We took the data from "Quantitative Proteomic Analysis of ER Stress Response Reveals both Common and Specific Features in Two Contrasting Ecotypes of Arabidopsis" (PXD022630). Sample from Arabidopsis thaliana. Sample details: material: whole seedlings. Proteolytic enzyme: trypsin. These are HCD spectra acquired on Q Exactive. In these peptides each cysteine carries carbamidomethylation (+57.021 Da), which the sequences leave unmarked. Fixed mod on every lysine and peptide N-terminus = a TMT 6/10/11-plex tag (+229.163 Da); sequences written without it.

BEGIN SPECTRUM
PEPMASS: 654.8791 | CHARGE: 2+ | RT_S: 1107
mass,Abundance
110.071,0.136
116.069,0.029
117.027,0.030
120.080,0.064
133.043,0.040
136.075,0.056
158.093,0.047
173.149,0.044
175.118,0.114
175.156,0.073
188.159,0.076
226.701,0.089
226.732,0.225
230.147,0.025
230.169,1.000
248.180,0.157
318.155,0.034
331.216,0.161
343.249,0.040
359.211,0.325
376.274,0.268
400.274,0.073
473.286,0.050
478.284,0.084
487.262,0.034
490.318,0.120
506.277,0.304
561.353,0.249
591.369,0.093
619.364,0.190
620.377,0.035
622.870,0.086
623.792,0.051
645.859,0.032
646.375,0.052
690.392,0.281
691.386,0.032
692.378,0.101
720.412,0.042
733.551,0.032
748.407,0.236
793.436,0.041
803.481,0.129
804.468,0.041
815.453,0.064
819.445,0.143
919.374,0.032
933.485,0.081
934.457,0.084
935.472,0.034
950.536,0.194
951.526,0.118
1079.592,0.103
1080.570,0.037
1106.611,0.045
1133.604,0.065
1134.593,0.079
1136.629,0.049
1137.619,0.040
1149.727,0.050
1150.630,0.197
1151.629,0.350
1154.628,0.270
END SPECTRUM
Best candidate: EFIEANK
Confidence in the match: very strong, 99%
Modified residues: only the fixed ones; Calculated monoisotopic mass: 1307.7491 Da; Mass error: -4.2 ppm; Intensity explained: 57%; Bond coverage: 6 of 6; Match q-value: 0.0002; Residues the ladder does not order: none
Peak annotations: 120.080: imm(F), 230.169: cleaved tag, 331.216: a1, 359.211: b1, 376.274: y1, 473.286: y2-17, 478.284: a2, 490.318: y2, 506.277: b2, 561.353: y3, 591.369: a3, 619.364: b3, 620.377: b3 M+1, 646.375: precursor-17^2, 690.392: y4, 691.386: y4 M+1, 720.412: a4, 748.407: b4, 803.481: y5, 819.445: b5, 933.485: b6, 950.536: y6, 951.526: y6 M+1